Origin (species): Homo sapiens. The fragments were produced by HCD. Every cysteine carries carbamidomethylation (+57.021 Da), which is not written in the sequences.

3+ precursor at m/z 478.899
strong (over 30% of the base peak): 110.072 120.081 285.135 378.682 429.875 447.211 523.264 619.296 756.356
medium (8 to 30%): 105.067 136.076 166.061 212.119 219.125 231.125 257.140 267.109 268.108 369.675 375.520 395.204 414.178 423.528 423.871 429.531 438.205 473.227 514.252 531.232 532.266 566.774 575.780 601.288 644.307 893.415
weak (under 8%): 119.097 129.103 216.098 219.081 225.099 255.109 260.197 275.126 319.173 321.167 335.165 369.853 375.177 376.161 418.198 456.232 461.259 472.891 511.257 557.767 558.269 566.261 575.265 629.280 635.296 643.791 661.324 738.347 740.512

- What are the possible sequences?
  FHEKHHSHRGY
Probability correct: 99%

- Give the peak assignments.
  [(395.204, "y3"), (532.266, "y4"), (619.296, "y5"), (756.356, "y6"), (378.682, "y6 2+"), (893.415, "y7"), (447.211, "y7 2+"), (511.257, "y8 2+"), (575.780, "y9 2+"), (644.307, "y10 2+"), (429.875, "y10 3+"), (285.135, "b2"), (414.178, "b3"), (514.252, "y4-H2O"), (601.288, "y5-H2O"), (738.347, "y6-H2O"), (369.675, "y6-H2O 2+"), (438.205, "y7-H2O 2+"), (566.774, "y9-H2O 2+"), (661.324, "b5-H2O"), (257.140, "a2"), (472.891, "prec-H2O 3+"), (473.227, "prec-NH3 3+"), (225.099, "internal-HS"), (267.109, "internal-HE"), (275.126, "internal-HH"), (110.072, "imm. H"), (120.081, "imm. F"), (136.076, "imm. Y")]